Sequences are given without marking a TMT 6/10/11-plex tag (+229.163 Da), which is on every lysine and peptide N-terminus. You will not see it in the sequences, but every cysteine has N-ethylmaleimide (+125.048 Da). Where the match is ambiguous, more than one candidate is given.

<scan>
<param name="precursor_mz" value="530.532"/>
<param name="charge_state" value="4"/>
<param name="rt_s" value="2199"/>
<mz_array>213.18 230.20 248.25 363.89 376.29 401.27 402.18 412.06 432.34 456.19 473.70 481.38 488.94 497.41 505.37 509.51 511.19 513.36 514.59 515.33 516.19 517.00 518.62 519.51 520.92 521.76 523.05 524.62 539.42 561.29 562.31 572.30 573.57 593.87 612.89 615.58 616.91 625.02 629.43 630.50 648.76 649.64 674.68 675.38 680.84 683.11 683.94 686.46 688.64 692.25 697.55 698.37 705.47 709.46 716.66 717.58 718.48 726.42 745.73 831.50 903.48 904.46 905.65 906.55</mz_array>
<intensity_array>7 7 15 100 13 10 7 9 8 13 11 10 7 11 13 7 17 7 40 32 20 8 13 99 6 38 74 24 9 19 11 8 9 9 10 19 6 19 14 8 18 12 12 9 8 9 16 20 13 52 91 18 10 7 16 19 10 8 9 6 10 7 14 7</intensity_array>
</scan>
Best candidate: CLYSNHSPHPDILIR 99%
Modifications: only the fixed ones
Monoisotopic mass: 2118.0883 Da
Explained intensity: 27%
Backbone bonds with an ion: 7 of 14
Protein match: Dehydrodolichyl diphosphate synthase complex subunit Dhdds (Dhdds, Q99KU1)
Residues: 191-205
Species: Mus musculus
Residues whose order the peaks leave open: L2-H6, S7-P8, L13-R15
Assignments: 363.89 is y(6)^2+; 697.55 is b(9)^2+; 514.59 is y(4); 524.62 is y(9)^2+; 629.43 is y(5); 401.27 is y(3); 745.73 is b(10)^2+; 726.42 is y(6); 432.34 is y(7)^2+; 709.46 is y(6)-NH3; 831.50 is y(14)^2+

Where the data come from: The sample was sourced from Mus musculus. Digestion protease: trypsin. Mass spectrometer LTQ Orbitrap Velos, fragmentation CID. Expect fragment mass errors of up to 0.5 m/z.